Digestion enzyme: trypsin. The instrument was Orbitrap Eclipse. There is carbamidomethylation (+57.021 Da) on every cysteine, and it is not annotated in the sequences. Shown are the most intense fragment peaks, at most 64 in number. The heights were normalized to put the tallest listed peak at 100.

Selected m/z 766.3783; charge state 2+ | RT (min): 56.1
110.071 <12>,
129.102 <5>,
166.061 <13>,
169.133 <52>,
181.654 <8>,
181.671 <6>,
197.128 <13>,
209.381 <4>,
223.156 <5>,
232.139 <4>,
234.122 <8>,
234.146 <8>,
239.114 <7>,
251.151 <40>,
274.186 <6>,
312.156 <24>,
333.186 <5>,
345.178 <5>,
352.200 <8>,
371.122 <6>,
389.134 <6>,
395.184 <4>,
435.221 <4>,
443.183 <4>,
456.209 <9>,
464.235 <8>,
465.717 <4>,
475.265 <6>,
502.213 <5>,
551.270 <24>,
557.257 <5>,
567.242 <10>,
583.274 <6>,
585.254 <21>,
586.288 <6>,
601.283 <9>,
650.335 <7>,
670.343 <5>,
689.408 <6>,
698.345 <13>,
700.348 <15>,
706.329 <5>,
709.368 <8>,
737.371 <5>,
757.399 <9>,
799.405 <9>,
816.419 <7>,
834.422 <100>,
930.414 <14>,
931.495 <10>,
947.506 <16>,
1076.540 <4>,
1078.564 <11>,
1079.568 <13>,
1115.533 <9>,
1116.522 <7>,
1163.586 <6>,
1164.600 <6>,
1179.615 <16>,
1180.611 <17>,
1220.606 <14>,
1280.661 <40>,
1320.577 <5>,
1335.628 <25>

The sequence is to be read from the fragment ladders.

Taking the precursor at m/z 766.3783 with its charge of 2+, we get a neutral mass of 1530.742 Da.

y ions, from the C-terminus, starting at water plus a proton (19.018):
y2 234.146: +215.128 = a gap that fits K + S (order open)
y4 464.235: +230.089 = a gap that fits E + T, or M + V (order open)
y5 551.270: +87.035 = S
y6 650.335: +99.065 = V
y7 737.371: +87.036 = S
y8 834.422: +97.051 = P
y9 947.506: +113.084 = L/I
y10 1076.540: +129.034 = E
y11 1163.586: +87.046 = S
y12 1220.606: +57.020 = G
y13 1335.628: +115.022 = D
Going from the last y ion to the whole peptide (MH+): 196.12 = a gap that fits P + V (order open)

b ions: N-terminus first, starting mass one proton (1.007):
b2 197.128: +196.121 = a gap that fits P + V (order open)
b3 312.156: +115.028 = D
b5 456.209: +144.053 = a gap that fits G + S (order open)
b6 585.254: +129.045 = E
b7 698.345: +113.091 = L/I

Combined: [196.121]DGSELPSVS[230.089][215.128]. These steps give only the mass of each gap. Each L may be isoleucine.

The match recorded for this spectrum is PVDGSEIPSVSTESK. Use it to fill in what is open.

196.121: PV, 196.121 by calculation
230.089: TE, 230.090 by calculation
215.128: SK, 215.127 by calculation
Whole peptide: calculated 1530.741 Da, measured 1530.742.

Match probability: 99%
Annotation:
834.422,y8
169.133,a2
1335.628,y13
312.156,b3
551.270,y5
585.254,b6
947.506,y9
1220.606,y12
197.128,b2
698.345,b7
567.242,b6-18
601.283,int(PSVSTE)
456.209,b5
234.146,y2
464.235,y4
650.335,y6
816.419,y8-18
389.134,int(DGSE)
1164.600,y11 M+1
1163.586,y11
670.343,a7
129.102,y1-18
557.257,a6
345.178,y3-18
737.371,y7
1076.540,y10